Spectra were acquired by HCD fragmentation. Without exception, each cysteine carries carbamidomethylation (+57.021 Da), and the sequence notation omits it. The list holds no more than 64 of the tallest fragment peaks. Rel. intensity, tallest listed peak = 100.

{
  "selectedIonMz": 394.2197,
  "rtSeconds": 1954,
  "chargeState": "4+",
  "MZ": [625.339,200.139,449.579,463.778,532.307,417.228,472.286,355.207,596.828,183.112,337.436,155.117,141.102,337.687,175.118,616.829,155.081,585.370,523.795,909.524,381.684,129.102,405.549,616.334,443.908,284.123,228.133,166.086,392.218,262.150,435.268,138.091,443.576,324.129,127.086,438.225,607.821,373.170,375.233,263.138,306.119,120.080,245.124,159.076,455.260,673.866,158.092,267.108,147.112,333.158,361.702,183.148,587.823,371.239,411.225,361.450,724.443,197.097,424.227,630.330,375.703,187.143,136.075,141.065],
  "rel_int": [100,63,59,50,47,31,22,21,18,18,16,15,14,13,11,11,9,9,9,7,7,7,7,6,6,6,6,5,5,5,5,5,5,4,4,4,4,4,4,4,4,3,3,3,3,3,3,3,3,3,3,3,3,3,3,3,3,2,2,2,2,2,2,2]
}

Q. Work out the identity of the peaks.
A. internal PG-CO 127.09; internal PG 155.08; y1-NH3+ 158.09; y1+ 175.12; a2+ 200.14; b2+ 228.13; y2-NH3+ 245.12; y2+ 262.15; internal EH 267.11; internal PGE 284.12; internal GEH-H2O 306.12; internal GEH 324.13; y12++++ 337.44; y12++++ isotope 337.69; y9+++ 355.21; y6++ 371.24; y3+ 375.23; y11+++ 417.23; y7++ 435.27; y12+++ 449.58; y4-NH3+ 455.26; y8++ 463.78; y4+ 472.29; y9-NH3++ 523.80; y9++ 532.31; y5+ 585.37; y10-H2O++ 587.82; y10++ 596.83; y11-H2O++ 616.33; y11-NH3++ 616.83; y11++ 625.34; y12++ 673.87; y6-NH3+ 724.44; y8-NH3+ 909.52

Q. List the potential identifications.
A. NLPGEHGQRLPISR
Estimated probability: 99%
Lower-ranked matches: none